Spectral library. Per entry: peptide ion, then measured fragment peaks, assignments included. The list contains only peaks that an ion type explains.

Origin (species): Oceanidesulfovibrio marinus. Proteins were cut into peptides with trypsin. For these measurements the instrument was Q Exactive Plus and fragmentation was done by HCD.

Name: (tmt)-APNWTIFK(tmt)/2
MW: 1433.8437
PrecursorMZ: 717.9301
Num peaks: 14
120.081 93 immonium F
212.103 106 internal PN
230.170 837 cleaved tag
273.212 251 a1
301.207 597 b1
376.275 999 y1
523.344 223 y2
567.830 51 y7^2
636.429 115 y3
709.418 67 prec-NH3^2
737.475 112 y4
799.430 56 b5
923.555 57 y5
1134.651 282 y7
Probability correct: 0.99

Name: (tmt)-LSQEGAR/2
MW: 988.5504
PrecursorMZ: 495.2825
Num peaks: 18
101.071 61 immonium Q
102.055 40 immonium E
112.087 88 immonium R-NH3
158.092 142 y1-NH3
175.119 545 y1
230.170 290 cleaved tag
286.151 134 y3-NH3
303.177 999 y3
315.259 101 a1
343.253 169 b1
430.286 119 b2
486.276 127 prec-H2O^2
558.343 217 b3
647.310 148 y6
659.391 148 a4
687.386 557 b4
787.451 46 a6
815.451 110 b6
Probability correct: 0.90

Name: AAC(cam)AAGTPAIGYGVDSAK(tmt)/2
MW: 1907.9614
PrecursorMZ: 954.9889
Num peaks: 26
133.043 190 immonium C(cam)
169.097 88 internal PA
230.170 78 cleaved tag
232.075 140 internal AC(cam)
301.150 65 internal AAGT
303.111 489 b3
327.166 67 internal AGTP
374.148 274 b4
376.275 247 y1
417.190 74 a5
445.185 187 b5
447.312 104 y2
502.207 87 b6
534.344 445 y3
585.244 347 b7-H2O
603.254 146 b7
649.371 218 y4
653.863 174 y11^2
748.440 76 y5
805.461 304 y6
968.524 140 y7
1025.545 703 y8
1138.630 168 y9
1209.666 70 y10
1306.719 999 y11
1464.788 136 y13
Probability correct: 0.99

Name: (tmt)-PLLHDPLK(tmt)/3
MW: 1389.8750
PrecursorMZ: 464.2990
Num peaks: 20
110.071 999 immonium H
183.149 134 internal PL-CO
211.144 54 internal PL
230.170 173 cleaved tag
253.093 258 internal HD
293.709 269 y3^2
345.728 242 b4^2
366.176 36 internal LHD
376.275 542 y1
403.241 630 b5^2
412.311 53 a2
440.306 335 b2
451.767 30 b6^2
489.359 259 y2
525.395 89 a3
553.390 789 b3
586.411 861 y3
690.449 40 b4
701.438 85 y4
805.476 119 b5
Probability correct: 0.99

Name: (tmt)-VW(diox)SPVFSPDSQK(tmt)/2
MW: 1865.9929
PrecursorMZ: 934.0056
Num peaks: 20
120.081 111 immonium F
230.170 999 cleaved tag
301.243 196 a1
329.238 346 b1
376.275 925 y1
547.307 250 b2
591.365 821 y3
606.346 148 a3
634.339 352 b3
803.445 390 y5
830.460 243 b5
890.479 249 y6
925.000 128 prec-H2O^2
925.498 188 prec-NH3^2
977.529 184 b6
1037.547 201 y7
1064.560 207 b7
1233.665 265 y9
1276.641 232 b9
1521.741 104 y11-NH3
Probability correct: 0.90